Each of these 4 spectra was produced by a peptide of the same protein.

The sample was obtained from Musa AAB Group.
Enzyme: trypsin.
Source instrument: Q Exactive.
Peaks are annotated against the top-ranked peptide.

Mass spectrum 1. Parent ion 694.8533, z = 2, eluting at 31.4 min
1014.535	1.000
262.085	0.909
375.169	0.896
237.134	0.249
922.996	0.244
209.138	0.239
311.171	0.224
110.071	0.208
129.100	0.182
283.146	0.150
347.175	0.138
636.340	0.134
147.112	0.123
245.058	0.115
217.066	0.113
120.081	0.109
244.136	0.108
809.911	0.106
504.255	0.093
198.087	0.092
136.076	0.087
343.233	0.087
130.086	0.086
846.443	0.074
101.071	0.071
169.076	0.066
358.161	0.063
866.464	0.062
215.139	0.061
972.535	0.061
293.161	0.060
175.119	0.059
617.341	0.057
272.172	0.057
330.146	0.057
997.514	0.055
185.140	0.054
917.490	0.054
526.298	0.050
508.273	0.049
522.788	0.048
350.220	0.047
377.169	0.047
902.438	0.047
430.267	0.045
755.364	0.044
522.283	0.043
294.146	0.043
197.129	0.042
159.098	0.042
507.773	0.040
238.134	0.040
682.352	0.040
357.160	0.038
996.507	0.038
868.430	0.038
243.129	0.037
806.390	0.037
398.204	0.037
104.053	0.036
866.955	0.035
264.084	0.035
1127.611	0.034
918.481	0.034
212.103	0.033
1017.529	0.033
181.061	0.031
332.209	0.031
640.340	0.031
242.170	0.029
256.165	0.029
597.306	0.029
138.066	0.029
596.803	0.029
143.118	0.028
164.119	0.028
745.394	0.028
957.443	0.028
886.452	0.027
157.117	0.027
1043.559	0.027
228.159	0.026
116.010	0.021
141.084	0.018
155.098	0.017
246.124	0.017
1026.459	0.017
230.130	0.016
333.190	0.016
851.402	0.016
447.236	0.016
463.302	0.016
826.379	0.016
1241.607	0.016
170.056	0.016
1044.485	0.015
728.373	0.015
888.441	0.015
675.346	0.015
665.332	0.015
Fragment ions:
147.112	y1
333.190	y2
447.236	y3
504.255	y4
617.341	y5
745.394	y6
846.443	y7
917.490	y8
1014.535	y9
507.773	y9++
1127.611	y10
262.085	b2
375.169	b3
130.086	y1-NH3
728.373	y6-NH3
996.507	y9-H2O
997.514	y9-NH3
198.087	b2-CH4SO
245.058	b2-NH3
311.171	b3-CH4SO
357.160	b3-H2O
868.430	b8-NH3
347.175	a3
398.204	PATQ internal
101.071	Q immonium
104.053	M immonium
508.273	y9++ isotope
Sequence: M[Oxidation]NIPATQLGNWK (confidence 99%)

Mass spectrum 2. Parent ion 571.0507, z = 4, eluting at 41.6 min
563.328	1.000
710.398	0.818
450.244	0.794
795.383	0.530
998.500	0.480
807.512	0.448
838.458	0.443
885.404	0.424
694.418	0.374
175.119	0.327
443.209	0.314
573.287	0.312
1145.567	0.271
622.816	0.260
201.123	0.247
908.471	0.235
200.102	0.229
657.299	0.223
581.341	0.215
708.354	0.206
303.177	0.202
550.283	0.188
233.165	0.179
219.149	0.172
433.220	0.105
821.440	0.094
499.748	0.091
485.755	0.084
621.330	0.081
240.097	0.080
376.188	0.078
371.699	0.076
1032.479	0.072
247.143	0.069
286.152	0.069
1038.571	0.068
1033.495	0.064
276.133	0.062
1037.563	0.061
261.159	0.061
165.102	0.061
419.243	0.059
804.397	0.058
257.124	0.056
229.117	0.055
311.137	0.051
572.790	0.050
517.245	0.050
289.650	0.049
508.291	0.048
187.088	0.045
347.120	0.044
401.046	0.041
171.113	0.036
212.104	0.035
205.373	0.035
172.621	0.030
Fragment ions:
175.119	y1
303.177	y2
450.244	y3
563.328	y4
710.398	y5
838.458	y6
1037.563	y8
657.299	b5
885.404	b7
443.209	b7++
998.500	b8
499.748	b8++
1145.567	b9
573.287	b9++
622.816	b10++
286.152	y2-NH3
433.220	y3-NH3
821.440	y6-NH3
171.113	VA internal
200.102	AQ internal
201.123	ID-CO internal
219.149	FV-CO internal
229.117	ID internal
233.165	FI-CO internal
247.143	FV internal
257.124	QQ internal
261.159	FI internal
276.133	QF internal
376.188	DFI internal
1038.571	y8 isotope
Sequence: KHEDFIDIFVAQQFLFQR (confidence 99%)

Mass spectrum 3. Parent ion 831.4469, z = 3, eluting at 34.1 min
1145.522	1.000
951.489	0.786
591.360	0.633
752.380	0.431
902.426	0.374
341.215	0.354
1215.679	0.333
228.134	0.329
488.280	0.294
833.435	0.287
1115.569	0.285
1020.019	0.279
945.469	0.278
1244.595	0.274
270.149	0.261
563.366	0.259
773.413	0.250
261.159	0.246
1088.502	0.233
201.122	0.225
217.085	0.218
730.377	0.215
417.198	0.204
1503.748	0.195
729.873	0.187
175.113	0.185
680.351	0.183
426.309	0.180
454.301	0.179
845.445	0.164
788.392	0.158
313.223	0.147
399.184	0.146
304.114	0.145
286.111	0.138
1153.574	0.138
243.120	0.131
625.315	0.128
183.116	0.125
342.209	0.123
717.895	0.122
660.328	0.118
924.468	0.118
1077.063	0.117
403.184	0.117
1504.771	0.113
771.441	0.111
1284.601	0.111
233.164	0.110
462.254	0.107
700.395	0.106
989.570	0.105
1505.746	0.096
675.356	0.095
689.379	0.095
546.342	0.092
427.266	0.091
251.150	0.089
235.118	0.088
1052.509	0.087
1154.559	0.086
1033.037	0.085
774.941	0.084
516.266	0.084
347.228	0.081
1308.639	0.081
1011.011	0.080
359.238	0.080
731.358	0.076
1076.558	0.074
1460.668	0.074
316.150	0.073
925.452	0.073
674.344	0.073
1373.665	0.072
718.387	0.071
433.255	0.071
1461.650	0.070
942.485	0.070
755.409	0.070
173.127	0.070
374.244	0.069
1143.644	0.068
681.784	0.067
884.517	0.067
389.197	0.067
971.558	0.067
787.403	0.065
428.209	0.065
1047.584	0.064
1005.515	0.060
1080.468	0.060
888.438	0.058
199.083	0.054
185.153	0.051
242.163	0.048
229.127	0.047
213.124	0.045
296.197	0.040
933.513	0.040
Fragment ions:
359.238	y3
488.280	y4
660.328	y6
773.413	y7
888.438	y8
945.469	y9
1115.569	y11
1503.748	y15
752.380	y15++
951.489	y19++
1020.019	y20++
1076.558	y21++
228.134	b3
341.215	b4
454.301	b5
591.360	b6
989.570	b10
1143.644	b12
689.379	b14++
717.895	b15++
342.209	y3-NH3
755.409	y7-H2O
942.485	y19-H2O++
1011.011	y20-H2O++
771.441	b8-H2O
971.558	b10-H2O
313.223	a4
426.309	a5
563.366	a6
1077.063	y21++ isotope
Sequence: AGVLLHPTSLPGPHGIGDLGDEAIR (confidence 99%)

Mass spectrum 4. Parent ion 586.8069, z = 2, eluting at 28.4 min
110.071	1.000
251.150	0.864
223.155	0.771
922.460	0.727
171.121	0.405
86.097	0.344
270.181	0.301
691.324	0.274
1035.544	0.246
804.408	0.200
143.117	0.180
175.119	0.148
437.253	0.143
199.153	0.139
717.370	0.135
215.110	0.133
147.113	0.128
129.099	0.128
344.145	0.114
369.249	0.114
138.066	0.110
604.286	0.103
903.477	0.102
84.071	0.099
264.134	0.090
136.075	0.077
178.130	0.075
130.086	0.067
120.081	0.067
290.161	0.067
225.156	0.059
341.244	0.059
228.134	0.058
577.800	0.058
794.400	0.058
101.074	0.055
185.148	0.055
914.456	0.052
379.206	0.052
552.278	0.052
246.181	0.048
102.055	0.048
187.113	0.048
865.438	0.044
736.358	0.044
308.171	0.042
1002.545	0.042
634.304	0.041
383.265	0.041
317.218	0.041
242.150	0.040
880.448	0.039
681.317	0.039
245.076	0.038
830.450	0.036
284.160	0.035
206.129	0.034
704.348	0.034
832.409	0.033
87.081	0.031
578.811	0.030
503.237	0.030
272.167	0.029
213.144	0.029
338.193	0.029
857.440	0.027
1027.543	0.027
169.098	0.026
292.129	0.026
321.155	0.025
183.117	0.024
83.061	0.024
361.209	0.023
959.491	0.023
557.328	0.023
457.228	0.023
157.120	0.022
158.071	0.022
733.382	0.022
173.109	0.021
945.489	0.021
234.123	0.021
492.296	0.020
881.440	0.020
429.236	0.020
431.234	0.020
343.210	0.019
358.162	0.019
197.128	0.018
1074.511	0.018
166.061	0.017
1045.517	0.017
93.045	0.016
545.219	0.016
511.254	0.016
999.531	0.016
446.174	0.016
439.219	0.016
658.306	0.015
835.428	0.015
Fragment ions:
175.119	y1
437.253	y3
552.278	y4
681.317	y5
794.400	y6
865.438	y7
922.460	y8
1035.544	y9
251.150	b2
308.171	b3
379.206	b4
492.296	b5
736.358	b7
835.428	b8
321.155	y2-NH3
290.161	b3-H2O
223.155	a2
577.800	precursor-H2O++
242.150	LGA internal
245.076	ED internal
344.145	EDV internal
358.162	LED internal
457.228	LEDV internal
86.097	L/I immonium
102.055	E immonium
110.071	H immonium
136.075	Y immonium
Sequence: HLGALEDVYR (confidence 99%)
Another precursor seems to contribute: AVVVLGGSEDVK, charge 2, m/z 586.83; its peaks: y1 147.113, y2 246.181, b3 270.181, y3 361.209, b4 369.249, y6 634.304, y7 691.324, y8 804.408, y9 903.477, y10 1002.545

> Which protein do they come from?
4-alpha-glucanotransferase (GSMUA_78630.1, A0A804I688, Musa acuminata).

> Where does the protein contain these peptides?
AGVLLHPTSLPGPHGIGDLGDEAIR (91-115), HLGALEDVYR (258-267), KHEDFIDIFVAQQFLFQR (268-285), MNIPATQLGNWK (547-558).

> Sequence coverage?
Sequence coverage: 65/587 residues, 11%.